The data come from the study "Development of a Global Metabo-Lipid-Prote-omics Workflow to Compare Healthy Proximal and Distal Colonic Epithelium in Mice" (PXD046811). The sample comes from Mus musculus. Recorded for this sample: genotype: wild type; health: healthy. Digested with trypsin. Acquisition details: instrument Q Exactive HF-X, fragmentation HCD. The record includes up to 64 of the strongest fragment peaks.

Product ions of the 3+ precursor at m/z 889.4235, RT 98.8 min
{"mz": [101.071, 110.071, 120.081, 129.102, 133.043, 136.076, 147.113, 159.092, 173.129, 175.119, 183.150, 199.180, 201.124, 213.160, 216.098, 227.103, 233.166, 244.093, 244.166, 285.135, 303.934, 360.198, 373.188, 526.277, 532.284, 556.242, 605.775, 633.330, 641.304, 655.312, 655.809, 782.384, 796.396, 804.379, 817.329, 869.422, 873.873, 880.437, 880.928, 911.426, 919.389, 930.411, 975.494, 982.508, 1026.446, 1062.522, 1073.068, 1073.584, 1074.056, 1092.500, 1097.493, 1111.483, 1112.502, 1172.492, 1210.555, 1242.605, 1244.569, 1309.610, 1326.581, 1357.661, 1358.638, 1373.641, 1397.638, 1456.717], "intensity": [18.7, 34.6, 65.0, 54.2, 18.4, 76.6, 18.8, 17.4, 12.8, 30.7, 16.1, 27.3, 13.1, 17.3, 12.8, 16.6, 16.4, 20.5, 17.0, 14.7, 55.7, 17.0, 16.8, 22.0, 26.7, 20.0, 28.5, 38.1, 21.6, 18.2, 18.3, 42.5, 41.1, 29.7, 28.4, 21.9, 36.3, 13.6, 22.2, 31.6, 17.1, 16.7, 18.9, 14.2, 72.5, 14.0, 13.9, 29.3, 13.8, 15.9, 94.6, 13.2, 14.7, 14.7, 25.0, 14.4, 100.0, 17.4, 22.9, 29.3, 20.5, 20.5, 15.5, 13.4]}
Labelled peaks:
175.12 y1 +R
360.20 y3 +NA
532.28 y5 +TA
633.33 y6 +T
796.40 y7 +Y
911.43 y8 +D
1026.45 y9 +D
1097.49 y10 +A
1244.57 y11 +F
1357.66 y12 +L
1456.72 y13 +V
1111.48 b9
556.24 b9(2+)
1210.56 b10 +V
605.78 b10(2+)
1309.61 b11 +V
655.31 b11(2+)
869.42 b15-18(2+)
101.07 a1
213.16 int(LV)
120.08 immonium F
133.04 immonium C(cam)
136.08 immonium Y
655.81 b11(2+) M+1
Interpretation: QKYSDESC[+57.0215]LVVLFADDYTTANAR (0.99)
Modified residues: carbamidomethylation on C8
Formula: C115H176N30O41S
Monoisotopic mass: 2665.2330 Da
Share of listed intensity explained: 50%
Backbone bonds with an ion: 12 of 22
Protein: Protein XRP2 (Rp2, Q9EPK2)
Residues: 226-248
Observed mass: 2665.249 Da